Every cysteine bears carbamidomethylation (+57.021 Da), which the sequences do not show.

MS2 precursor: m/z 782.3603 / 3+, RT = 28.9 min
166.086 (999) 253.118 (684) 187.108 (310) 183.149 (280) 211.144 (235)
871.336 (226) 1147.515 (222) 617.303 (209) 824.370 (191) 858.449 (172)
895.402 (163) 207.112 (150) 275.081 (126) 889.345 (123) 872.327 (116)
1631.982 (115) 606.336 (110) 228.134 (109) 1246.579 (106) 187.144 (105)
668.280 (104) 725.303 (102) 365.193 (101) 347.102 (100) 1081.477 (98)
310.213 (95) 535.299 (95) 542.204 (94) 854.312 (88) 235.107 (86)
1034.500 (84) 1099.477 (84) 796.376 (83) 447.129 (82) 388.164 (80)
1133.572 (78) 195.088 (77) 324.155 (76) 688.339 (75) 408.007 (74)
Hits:
  GGICNGDGGTPLVCEGLAHGVASF (strong, 90%)
Mods: only the fixed ones
Mass error: +0.6 ppm
Matched intensity: 72%
Bond coverage: 11 of 23
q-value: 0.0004
Protein: Azurocidin (AZU1, P20160)
Residues: 194-217
Protein's organism: Homo sapiens
Observed mass: 2344.059 Da
Termini: one end was not made by the enzyme
Order not fixed by the main ion series: G1-I3, N5-T10, P11-L12, C14-E15, G16-L17, H19-V21
What each peak is:
166.086 (999)[y1] 253.118 (684)[y2] 187.108 (310)[?] 183.149 (280)[internal PL-CO] 211.144 (235)[internal PL]
871.336 (226)[b10-H2O] 1147.515 (222)[y11] 617.303 (209)[y6] 824.370 (191)[?] 858.449 (172)[y9]
895.402 (163)[?] 207.112 (150)[?] 275.081 (126)[internal CN] 889.345 (123)[b10] 872.327 (116)[b10-NH3]
1631.982 (115)[?] 606.336 (110)[?] 228.134 (109)[b3] 1246.579 (106)[y12] 187.144 (105)[?]
668.280 (104)[?] 725.303 (102)[?] 365.193 (101)[internal AHGV] 347.102 (100)[internal CEG] 1081.477 (98)[b12-H2O]
310.213 (95)[internal PLV] 535.299 (95)[?] 542.204 (94)[b6-NH3] 854.312 (88)[?] 235.107 (86)[y2-H2O]
1034.500 (84)[?] 1099.477 (84)[b12] 796.376 (83)[?] 447.129 (82)[internal CNGD] 388.164 (80)[b4]
1133.572 (78)[?] 195.088 (77)[internal HG] 324.155 (76)[y3] 688.339 (75)[y7] 408.007 (74)[?]

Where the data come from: The sample was sourced from Homo sapiens. Recorded for this sample: material: neutrophil extracellular trap proteins (nuclease-released); treatment: PMA (phorbol 12-myristate 13-acetate); dose: 50 nM; time: 4 h stimulation; medium: RPMI 1640 with 2% human AB serum. Protease: trypsin. Run on Q Exactive.